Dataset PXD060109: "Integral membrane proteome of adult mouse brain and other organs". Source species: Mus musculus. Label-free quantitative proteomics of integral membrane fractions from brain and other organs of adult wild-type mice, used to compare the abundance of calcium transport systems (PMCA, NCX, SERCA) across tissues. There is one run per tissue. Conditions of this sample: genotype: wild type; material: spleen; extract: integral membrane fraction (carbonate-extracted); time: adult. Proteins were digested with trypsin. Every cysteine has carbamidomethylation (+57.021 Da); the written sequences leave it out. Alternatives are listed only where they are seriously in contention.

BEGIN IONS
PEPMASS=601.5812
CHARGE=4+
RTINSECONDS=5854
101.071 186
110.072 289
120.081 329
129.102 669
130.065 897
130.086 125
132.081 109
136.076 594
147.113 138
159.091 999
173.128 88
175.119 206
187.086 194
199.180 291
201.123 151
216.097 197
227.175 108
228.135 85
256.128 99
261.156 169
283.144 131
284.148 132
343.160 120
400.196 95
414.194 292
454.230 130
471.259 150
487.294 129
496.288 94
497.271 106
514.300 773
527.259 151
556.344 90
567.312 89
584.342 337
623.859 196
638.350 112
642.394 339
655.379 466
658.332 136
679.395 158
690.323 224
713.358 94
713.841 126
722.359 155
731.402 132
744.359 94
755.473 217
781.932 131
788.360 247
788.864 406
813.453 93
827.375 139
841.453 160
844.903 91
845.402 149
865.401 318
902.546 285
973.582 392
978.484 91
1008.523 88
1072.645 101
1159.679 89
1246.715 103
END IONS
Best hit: KIDNIAWTSQSSVAFIKPGVNK
Reliability: almost certain, 99%
Other candidates: -
Modifications: none | Chemical formula: C109H175N29O32 | Theoretical neutral mass: 2402.2958 Da | Share of listed intensity explained: 54% | Bond coverage: 15 of 21 | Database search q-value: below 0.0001 | From protein: SLAM family member 5 (Cd84, Q18PI6) | Location: 48-69 | Organism: Mus musculus | Measured neutral mass: 2402.296 Da | Residues the ladder does not order: K1-N4, S9-Q10, P18-V20
Peak identities: 101.07 imm. Q, 120.08 imm. F, 129.10 y1-H2O+, 130.09 y1-NH3+, 147.11 y1+, 159.09 imm. W, 216.10 internal-SQ, 228.14 internal-NI, 261.16 y2+, 343.16 internal-IDN, 454.23 b4-NH3+, 471.26 b4+, 487.29 y9++, 497.27 y5-NH3+, 514.30 y5+, 556.34 a5+, 567.31 b5-NH3+, 584.34 b5+, 623.86 y12++, 638.35 b6-NH3+, 642.39 y6+, 655.38 b6+, 731.40 y14++, 755.47 y7+, 781.93 y15++, 841.45 b7+, 902.55 y8+, 973.58 y9+, 1072.65 y10+, 1159.68 y11+, 1246.72 y12+